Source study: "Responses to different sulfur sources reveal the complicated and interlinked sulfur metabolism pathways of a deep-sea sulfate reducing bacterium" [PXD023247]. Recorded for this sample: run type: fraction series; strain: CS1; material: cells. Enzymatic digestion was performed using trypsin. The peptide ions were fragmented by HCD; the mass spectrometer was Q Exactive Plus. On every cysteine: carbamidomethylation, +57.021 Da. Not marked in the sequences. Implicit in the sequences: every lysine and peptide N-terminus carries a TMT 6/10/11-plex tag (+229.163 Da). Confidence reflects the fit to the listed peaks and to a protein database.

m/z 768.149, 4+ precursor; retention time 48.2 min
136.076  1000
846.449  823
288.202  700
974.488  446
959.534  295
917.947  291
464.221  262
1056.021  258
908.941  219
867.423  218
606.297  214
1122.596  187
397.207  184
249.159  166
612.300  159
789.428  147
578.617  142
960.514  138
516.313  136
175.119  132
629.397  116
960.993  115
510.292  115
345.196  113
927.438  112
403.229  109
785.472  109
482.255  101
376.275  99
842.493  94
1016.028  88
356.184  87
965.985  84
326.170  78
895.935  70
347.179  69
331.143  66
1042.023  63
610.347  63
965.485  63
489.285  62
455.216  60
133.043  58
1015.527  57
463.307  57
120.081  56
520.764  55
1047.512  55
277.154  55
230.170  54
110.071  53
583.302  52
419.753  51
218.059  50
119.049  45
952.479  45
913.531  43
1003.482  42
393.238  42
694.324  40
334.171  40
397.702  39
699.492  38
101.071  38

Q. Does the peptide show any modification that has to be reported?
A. Modifications to report: none.

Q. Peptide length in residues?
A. Peptide length = 24 residues.

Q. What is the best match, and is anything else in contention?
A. DHTQTDIPRPNNDTLYIGCLLDLR (confident)

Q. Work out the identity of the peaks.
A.
* 175.119 = y1
* 288.202 = y2
* 403.229 = y3
* 516.313 = y4
* 629.397 = y5
* 789.428 = y6
* 846.449 = y7
* 959.534 = y8
* 1122.596 = y9
* 1015.527 = y17++
* 345.196 = b1
* 482.255 = b2
* 583.302 = b3
* 356.184 = b4++
* 927.438 = b6
* 464.221 = b6++
* 520.764 = b7++
* 867.423 = b13++
* 578.617 = b13+++
* 917.947 = b14++
* 612.300 = b14+++
* 974.488 = b15++
* 1056.021 = b16++
* 347.179 = b4-H2O++
* 397.702 = b5-H2O++
* 455.216 = b6-H2O++
* 908.941 = b14-H2O++
* 965.485 = b15-H2O++
* 1047.512 = b16-NH3++
* 218.059 = int GC
* 249.159 = int LY-CO
* 277.154 = int LY
* 326.170 = int DIP
* 331.143 = int IGC
* 694.324 = int PRPNND
* 101.071 = immonium Q
* 110.071 = immonium H
* 133.043 = immonium C(cam)
* 136.076 = immonium Y
* 230.170 = tag ion
* 965.985 = b15-H2O++ iso1
* 1016.028 = y17++ iso1

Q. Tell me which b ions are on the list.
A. b1, b2, b3, b4, b6, b7, b13, b14, b15 and b16.